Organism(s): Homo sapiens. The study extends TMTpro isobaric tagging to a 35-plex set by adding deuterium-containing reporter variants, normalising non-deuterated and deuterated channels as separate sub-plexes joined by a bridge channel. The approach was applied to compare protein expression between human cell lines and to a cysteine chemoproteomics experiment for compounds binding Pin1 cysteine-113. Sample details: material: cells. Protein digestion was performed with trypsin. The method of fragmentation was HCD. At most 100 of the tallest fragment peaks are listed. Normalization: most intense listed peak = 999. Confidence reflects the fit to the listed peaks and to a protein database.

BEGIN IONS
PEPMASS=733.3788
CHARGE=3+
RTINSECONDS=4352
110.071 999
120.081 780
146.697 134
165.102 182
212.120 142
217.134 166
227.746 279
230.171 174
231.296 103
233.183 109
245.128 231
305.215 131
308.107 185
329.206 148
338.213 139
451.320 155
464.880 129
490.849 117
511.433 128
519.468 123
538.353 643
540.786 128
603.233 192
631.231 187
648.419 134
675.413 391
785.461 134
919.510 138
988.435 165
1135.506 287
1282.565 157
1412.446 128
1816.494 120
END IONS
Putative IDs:
* FC(cam)ADHPFLFFIQHSK(tmtpro) (prob. 99%)
Chemical formula: C99[13C]7H149N23[15N]2O24S
Error: +1.9 ppm
Share of listed intensity explained: 69%
Source protein: Serpin B6 (SERPINB6, P35237)
Position in protein: 349-363
Matched peaks:
mz,ion
451.320,y1
538.353,y2
675.413,y3
338.213,y3++
308.107,b2
631.231,b5
988.435,b8
1135.506,b9
1282.565,b10
329.206,y3-H2O++
785.461,y4-H2O
603.233,a5
217.134,int PF-CO
245.128,int PF
110.071,H immonium
120.081,F immonium
305.215,intact tag